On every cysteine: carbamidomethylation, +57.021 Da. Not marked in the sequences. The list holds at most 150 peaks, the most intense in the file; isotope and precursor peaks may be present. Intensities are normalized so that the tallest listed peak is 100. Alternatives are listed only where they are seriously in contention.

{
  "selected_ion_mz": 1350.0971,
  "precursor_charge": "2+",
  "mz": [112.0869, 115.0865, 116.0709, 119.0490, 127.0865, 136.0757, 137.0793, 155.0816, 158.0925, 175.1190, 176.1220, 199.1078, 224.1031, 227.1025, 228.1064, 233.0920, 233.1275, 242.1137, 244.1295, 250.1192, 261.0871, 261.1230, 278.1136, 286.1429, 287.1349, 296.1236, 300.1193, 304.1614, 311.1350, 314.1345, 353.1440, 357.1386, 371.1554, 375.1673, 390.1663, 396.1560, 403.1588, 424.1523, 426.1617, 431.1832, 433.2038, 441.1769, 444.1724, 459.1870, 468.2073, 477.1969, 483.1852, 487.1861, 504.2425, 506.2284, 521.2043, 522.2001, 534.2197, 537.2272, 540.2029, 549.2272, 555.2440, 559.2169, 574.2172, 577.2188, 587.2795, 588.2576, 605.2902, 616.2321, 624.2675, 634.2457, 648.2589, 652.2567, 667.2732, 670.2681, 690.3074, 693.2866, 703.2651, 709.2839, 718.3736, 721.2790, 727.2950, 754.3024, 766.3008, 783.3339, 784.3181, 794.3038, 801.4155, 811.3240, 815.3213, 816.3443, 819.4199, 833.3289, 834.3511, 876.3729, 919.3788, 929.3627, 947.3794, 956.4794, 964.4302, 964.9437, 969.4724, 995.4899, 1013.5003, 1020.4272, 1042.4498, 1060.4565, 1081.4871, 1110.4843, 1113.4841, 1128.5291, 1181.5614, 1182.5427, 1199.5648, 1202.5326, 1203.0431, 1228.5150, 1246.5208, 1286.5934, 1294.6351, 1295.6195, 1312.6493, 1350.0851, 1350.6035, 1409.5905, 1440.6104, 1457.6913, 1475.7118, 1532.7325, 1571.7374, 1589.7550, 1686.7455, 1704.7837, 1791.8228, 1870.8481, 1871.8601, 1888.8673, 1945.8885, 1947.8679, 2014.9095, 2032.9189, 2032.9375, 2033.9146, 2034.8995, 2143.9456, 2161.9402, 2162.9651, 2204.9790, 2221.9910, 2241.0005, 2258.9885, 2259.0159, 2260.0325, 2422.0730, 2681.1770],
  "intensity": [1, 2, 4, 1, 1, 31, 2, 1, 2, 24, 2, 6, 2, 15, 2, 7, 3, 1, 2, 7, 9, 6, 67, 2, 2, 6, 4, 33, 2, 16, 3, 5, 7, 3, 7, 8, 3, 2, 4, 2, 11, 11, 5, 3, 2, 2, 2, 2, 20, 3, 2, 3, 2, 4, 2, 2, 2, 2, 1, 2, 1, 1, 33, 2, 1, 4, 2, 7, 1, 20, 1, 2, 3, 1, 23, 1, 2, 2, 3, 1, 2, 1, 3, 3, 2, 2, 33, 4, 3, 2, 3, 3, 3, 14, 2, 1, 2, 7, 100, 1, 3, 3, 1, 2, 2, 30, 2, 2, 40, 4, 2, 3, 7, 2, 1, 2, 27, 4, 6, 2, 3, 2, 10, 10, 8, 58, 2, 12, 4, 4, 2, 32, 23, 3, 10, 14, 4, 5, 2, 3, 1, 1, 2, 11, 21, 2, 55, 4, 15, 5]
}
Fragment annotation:
- 112.0869: immonium R-NH3
- 127.0865: internal GP-CO
- 136.0757: immonium Y
- 137.0793: immonium Y isotope
- 155.0816: internal GP
- 158.0925: y1-NH3
- 175.1190: y1
- 176.1220: y1 isotope
- 199.1078: internal PE-CO
- 224.1031: internal SGP-H2O
- 227.1025: internal PE
- 228.1064: internal PE isotope
- 233.1275: internal YP-CO
- 242.1137: internal SGP
- 250.1192: a2
- 261.0871: b2-NH3
- 261.1230: internal YP
- 278.1136: b2
- 287.1349: y2-NH3
- 296.1236: internal PES-H2O
- 300.1193: internal PSD
- 304.1614: y2
- 314.1345: internal PES
- 357.1386: internal GPSD
- 371.1554: internal PESG
- 375.1673: internal NYP
- 390.1663: internal YPE
- 424.1523: b3-NH3
- 433.2038: y3
- 441.1769: b3
- 468.2073: internal PESGP
- 477.1969: internal YPES
- 504.2425: y4
- 521.2043: b4-NH3
- 555.2440: internal PESGPS
- 587.2795: y5-H2O
- 588.2576: y5-NH3
- 605.2902: y5
- 667.2732: b5
- 718.3736: y6
- 754.3024: b6
- 783.3339: a7
- 794.3038: b7-NH3
- 801.4155: y7-H2O
- 811.3240: b7
- 819.4199: y7
- 956.4794: y8
- 964.9437: y19-NH3++
- 995.4899: y9-H2O
- 1013.5003: y9
- 1081.4871: y21++
- 1128.5291: y10
- 1181.5614: y11-H2O
- 1182.5427: y11-NH3
- 1199.5648: y11
- 1202.5326: y23-H2O++
- 1203.0431: y23-H2O++ isotope
- 1294.6351: y12-H2O
- 1295.6195: y12-NH3
- 1312.6493: y12
- 1457.6913: y13-H2O
- 1475.7118: y13
- 1532.7325: y14
- 1571.7374: y15-H2O
- 1589.7550: y15
- 1704.7837: y16
- 1791.8228: y17
- 1870.8481: y18-H2O
- 1871.8601: y18-H2O isotope
- 1888.8673: y18
- 1945.8885: y19
- 2014.9095: y20-H2O
- 2032.9189: y20
- 2033.9146: y20 isotope
- 2143.9456: y21-H2O
- 2241.0005: y22-H2O
- 2259.0159: y22
- 2260.0325: y22 isotope
- 2422.0730: y23
Leading candidate: YNYPESGPSDGGYLADGHTLTAEER
Match confidence: 99%
Chemical formula: C116H167N31O44; Monoisotopic mass: 2698.1783 Da; Precursor mass error: +0.5 ppm; Matched intensity: 81%; Bond coverage: 23 of 24; Protein: Polyadenylate-binding protein-interacting protein 1 isoform X4 (LOC118281644, A0A9R0DKN0); Species: Spodoptera frugiperda; Observed mass: 2698.180 Da; Order not fixed by the main ion series: Y1-N2

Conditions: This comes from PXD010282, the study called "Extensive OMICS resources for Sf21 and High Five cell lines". Organisms in this study: Spodoptera frugiperda and Trichoplusia ni. The sample: strain: Sf21; material: cells; extract: tryptic peptides, high pH reversed-phase prefractionated; method: MaxQuant Andromeda peak list, HCD FTMS. Proteolysis was carried out with trypsin. Fragment m/z values are singly charged equivalents where a charge could be assigned, and as recorded otherwise.